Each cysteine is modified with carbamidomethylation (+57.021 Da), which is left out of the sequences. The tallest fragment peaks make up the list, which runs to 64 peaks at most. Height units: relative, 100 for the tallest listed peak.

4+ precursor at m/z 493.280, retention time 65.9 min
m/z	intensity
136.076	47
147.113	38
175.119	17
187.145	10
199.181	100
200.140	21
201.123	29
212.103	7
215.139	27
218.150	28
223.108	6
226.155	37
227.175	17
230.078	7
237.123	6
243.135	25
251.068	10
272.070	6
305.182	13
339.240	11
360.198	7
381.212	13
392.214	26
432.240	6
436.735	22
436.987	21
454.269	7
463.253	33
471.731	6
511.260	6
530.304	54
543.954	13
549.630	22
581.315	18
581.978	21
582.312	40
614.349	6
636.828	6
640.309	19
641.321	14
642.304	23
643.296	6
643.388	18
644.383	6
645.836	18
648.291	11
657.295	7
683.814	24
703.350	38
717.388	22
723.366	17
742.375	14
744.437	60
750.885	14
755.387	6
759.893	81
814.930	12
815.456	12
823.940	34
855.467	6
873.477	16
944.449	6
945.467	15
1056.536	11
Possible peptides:
* LLPKLDELRDEGKASSAK	0.99
Mods: none | Monoisotopic mass: 1969.0844 Da | Bonds covered: 11 of 17 | From protein: Albumin (ALB, P02768) | Position in protein: 202-219 | Measured neutral mass: 1969.091 Da | Residues the ladder does not order: L8-K13
Ions assigned:
mz,ion
147.113,y1
218.150,y2
305.182,y3
392.214,y4
463.253,y5
581.315,y11^2
645.836,y12^2
703.350,y13^2
759.893,y14^2
823.940,y15^2
549.630,y15^3
581.978,y16^3
436.735,y16^4
227.175,b2
200.140,y2-H2O
201.123,y2-NH3
636.828,y12-H2O^2
750.885,y14-H2O^2
814.930,y15-H2O^2
199.181,a2
215.139,EL-CO internal
226.155,PK internal
243.135,EL internal
339.240,LPK internal
454.269,PKLD internal
436.987,y16^4 M+1
582.312,y16^3 M+1

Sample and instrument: Sample organism: Homo sapiens. Sample details: material: colon mucosa biopsy; clinical group: rheumatoid arthritis, gastrointestinal healthy; method: label-free LC-MS/MS, Q Exactive Plus, positive DDA. Ions fragmented via HCD.